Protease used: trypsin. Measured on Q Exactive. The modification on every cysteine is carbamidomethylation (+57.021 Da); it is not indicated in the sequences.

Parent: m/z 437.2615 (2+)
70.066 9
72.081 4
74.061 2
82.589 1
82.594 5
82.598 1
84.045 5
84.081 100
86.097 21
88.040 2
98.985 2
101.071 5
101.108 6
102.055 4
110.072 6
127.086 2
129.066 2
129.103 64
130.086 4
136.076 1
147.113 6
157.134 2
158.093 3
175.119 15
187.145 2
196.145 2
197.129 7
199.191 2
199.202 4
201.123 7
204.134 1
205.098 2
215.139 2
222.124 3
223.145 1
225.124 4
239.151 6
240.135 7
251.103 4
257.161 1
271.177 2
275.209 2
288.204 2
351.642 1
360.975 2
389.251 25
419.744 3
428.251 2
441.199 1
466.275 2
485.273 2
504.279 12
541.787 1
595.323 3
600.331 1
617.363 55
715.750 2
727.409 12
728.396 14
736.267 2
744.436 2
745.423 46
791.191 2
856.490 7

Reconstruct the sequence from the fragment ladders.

Precursor at m/z 437.2615 and 2+, hence neutral mass 872.508 Da.

y ladder from the C-terminus, baseline water + proton = 19.018:
y1 175.119: +156.101 = R
y2 288.204: +113.085 = L/I
y3 389.251: +101.047 = T
y4 504.279: +115.028 = D
y5 617.363: +113.084 = L/I
y6 745.423: +128.060 = Q
Intact peptide (MH+) less the final y ion: 128.09 = K

The b ions, taken from the N-terminus, build up from a proton (1.007):
b2 257.161: +256.154 = a gap, perhaps K + Q
b4 485.273: +228.112 = a gap, perhaps D + L/I, or E + V, or M + P
Interval from the last b ion to the full peptide (MH+ less H2O): 370.23 = a gap that this step does not resolve

Answer: the peptide is KQLDTIR, with calculated mass 872.508 Da. These steps cannot tell L from I.

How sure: 99%
Marked peaks:
74.061: T immonium
84.045: Q-NH3 immonium
84.081: K-NH3 immonium
86.097: L/I immonium
88.040: D immonium
101.071: Q immonium
101.108: a1+
158.093: y1-NH3+
175.119: y1+
187.145: TI-CO internal
197.129: TI-H2O internal
215.139: TI internal
239.151: b2-H2O+
240.135: b2-NH3+
257.161: b2+
271.177: y2-NH3+
288.204: y2+
389.251: y3+
485.273: b4+
504.279: y4+
600.331: y5-NH3+
617.363: y5+
727.409: y6-H2O+
728.396: y6-NH3+
745.423: y6+